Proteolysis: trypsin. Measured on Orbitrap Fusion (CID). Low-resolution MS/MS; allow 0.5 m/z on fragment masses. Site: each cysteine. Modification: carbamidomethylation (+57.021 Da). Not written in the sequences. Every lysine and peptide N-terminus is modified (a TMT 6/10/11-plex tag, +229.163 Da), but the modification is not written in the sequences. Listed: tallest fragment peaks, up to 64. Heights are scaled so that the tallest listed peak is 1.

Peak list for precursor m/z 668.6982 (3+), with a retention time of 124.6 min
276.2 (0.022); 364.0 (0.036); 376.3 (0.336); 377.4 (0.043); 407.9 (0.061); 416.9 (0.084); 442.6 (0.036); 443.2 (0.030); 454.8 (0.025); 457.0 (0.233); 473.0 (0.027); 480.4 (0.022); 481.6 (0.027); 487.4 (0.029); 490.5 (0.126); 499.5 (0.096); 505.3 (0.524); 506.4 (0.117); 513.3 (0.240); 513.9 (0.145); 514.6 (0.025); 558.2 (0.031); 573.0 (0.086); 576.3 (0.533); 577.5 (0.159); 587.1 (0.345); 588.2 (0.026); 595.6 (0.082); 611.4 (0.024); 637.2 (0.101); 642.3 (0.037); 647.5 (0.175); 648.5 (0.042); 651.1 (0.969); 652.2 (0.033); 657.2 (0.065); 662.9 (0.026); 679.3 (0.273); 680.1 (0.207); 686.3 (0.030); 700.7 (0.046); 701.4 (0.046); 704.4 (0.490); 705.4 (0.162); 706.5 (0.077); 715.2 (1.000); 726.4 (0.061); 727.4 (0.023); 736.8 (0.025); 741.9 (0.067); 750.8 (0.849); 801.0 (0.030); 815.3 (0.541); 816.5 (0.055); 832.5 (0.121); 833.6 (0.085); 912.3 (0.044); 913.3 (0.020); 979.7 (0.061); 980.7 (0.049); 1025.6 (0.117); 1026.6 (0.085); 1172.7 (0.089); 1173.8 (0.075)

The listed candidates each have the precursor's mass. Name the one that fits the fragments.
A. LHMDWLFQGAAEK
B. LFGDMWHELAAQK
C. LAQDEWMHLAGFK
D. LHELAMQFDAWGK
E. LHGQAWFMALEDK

Choose A, LHMDWLFQGAAEK. b and y ions matched in the spectrum: 24 for A, 9 for B, 4 for C, 3 for D and 4 for E.

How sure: 0.99
Peak assignments:
  376.3 y1
  505.3 y2
  576.3 y3
  647.5 y4
  704.4 y5
  832.5 y6
  416.9 y6++
  979.7 y7
  490.5 y7++
  480.4 b2
  611.4 b3
  726.4 b4
  457.0 b5++
  1025.6 b6
  513.3 b6++
  1172.7 b7
  587.1 b7++
  651.1 b8++
  679.3 b9++
  715.2 b10++
  750.8 b11++
  815.3 b12++
  487.4 y2-H2O
  377.4 y1 M+1
  506.4 y2 M+1
  577.5 y3 M+1
  648.5 y4 M+1
  705.4 y5 M+1
  727.4 b4 M+1
  1026.6 b6 M+1
  1173.8 b7 M+1